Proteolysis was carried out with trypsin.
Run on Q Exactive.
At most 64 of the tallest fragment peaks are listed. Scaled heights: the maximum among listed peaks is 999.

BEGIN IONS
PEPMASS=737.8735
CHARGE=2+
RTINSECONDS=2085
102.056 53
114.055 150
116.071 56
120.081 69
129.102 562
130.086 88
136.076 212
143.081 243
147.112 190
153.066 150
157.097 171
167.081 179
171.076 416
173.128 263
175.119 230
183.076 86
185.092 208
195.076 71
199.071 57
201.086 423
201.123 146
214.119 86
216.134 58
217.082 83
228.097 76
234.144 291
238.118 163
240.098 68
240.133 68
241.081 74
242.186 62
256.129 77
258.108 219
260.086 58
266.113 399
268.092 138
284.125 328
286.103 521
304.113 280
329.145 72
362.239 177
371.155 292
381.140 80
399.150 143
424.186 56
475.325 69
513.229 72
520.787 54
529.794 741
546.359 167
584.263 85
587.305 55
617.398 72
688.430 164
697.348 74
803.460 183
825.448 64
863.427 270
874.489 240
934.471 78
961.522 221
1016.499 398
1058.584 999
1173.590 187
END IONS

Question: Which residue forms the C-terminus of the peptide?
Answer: K = lysine.

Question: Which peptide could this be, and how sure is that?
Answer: (ac)-ASTDPSADAAALKSK, 0.99

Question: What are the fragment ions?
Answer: 114.06: b1 | 129.10: y1-H2O | 130.09: y1-NH3 | 143.08: internal-AA | 147.11: y1 | 157.10: internal-PS-CO | 167.08: internal-PS-H2O | 183.08: b2-H2O | 185.09: internal-PS | 199.07: internal-TD-H2O | 201.09: b2 | 214.12: internal-AAA | 216.13: y2-H2O | 217.08: internal-TD | 234.14: y2 | 238.12: internal-PSA-H2O | 242.19: internal-LK | 256.13: internal-PSA | 258.11: internal-ADA | 284.13: b3-H2O | 286.10: internal-STD-H2O | 304.11: internal-STD | 329.15: internal-ADAA | 362.24: y3 | 371.16: internal-DPSA | 399.15: b4-H2O | 475.33: y4 | 513.23: internal-PSADAA | 520.79: y11-H2O²⁺ | 529.79: y11²⁺ | 546.36: y5 | 587.31: y12²⁺ | 617.40: y6 | 688.43: y7 | 803.46: y8 | 874.49: y9 | 961.52: y10 | 1058.58: y11 | 1173.59: y12

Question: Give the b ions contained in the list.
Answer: b1 and b2.

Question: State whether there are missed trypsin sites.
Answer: The count is 1, after K13.

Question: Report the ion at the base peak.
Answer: m/z 1058.584 is identified as y11, representing the last 11 residues (PSADAAALKSK), charge 1+.

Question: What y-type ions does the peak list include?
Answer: y1, y2, y3, y4, y5, y6, y7, y8, y9, y10, y11 and y12.